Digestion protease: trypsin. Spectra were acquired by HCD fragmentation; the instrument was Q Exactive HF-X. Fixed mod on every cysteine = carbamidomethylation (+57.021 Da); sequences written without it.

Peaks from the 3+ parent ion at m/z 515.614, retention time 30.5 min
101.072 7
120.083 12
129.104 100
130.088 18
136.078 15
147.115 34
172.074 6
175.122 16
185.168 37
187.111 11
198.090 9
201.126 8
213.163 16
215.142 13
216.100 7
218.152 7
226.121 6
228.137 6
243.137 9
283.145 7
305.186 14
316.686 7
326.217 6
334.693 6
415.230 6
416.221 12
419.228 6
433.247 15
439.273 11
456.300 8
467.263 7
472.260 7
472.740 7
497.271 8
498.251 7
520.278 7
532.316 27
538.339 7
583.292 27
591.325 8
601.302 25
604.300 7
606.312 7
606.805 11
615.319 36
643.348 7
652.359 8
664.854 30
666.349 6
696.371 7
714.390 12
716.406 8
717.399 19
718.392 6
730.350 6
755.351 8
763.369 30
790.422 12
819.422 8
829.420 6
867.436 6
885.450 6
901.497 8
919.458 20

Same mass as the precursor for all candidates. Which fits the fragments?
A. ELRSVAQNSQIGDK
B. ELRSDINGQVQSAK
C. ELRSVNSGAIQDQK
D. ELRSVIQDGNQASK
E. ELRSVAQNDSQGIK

Choice B, ELRSDINGQVQSAK.

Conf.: 99%
Identified fragments: 129.10 = y1-H2O+, 147.12 = y1+, 532.32 = y5+, 583.29 = b5-H2O+, 601.30 = b5+, 717.40 = y7+, 130.09 = y1-NH3+, 433.25 = y4+, 305.19 = y3+, 215.14 = a2+, 714.39 = b6+, 416.22 = y8++, 243.14 = b2+, 201.13 = y2-NH3+, 101.07 = imm Q, 696.37 = b6-H2O+, 472.26 = internal-LRSD, 498.25 = b9-H2O++, 218.15 = y2+, 643.35 = y6-NH3+, 867.44 = b8-H2O+, 885.45 = b8+